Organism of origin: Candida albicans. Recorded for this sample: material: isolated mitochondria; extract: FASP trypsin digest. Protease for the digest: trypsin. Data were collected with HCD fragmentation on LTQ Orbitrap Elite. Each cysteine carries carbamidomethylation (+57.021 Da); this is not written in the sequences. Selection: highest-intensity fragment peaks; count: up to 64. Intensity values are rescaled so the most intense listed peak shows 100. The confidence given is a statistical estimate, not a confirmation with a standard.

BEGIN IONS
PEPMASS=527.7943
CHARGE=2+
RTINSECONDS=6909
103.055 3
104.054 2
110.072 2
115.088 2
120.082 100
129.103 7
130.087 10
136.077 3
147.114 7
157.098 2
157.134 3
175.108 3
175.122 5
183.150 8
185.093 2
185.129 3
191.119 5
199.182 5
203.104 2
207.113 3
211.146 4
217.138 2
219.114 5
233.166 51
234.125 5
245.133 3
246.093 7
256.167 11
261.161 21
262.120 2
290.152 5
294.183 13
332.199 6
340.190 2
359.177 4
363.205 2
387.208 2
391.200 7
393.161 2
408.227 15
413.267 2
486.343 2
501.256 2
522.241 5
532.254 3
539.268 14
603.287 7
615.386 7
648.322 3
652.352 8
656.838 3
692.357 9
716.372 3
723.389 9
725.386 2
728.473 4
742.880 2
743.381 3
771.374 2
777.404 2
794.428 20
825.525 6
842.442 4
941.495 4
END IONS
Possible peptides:
* LFAAIMNFK (prob. 99%)
PTMs: none
Precursor error: +5.6 ppm
Backbone bonds with an ion: 8 of 8
Taxon: Candida albicans
Neutral mass: 1053.574 Da
Order taken from the database: none
Ion assignments: 120.082 is Imm-F | 233.166 is a2 | 261.161 is b2 | 794.428 is y7 | 408.227 is y3 | 539.268 is y4 | 294.183 is y2 | 256.167 is int(AAI) | 130.087 is y1-NH3 | 723.389 is y6 | 652.352 is y5 | 129.103 is y1-H2O | 147.114 is y1 | 391.200 is y3-NH3 | 246.093 is int(MN) | 332.199 is b3 | 219.114 is int(FA) | 290.152 is int(FAA) | 191.119 is int(FA-CO) | 234.125 is int(NF-CO) | 522.241 is y4-NH3 | 941.495 is y8 | 359.177 is int(IMN) | 245.133 is int(IM) | 185.129 is int(AI) | 157.134 is int(AI-CO) | 104.054 is Imm-M | 393.161 is int(MNF) | 262.120 is int(NF) | 387.208 is int(AAIM) | 217.138 is int(IM-CO) | 777.404 is y7-NH3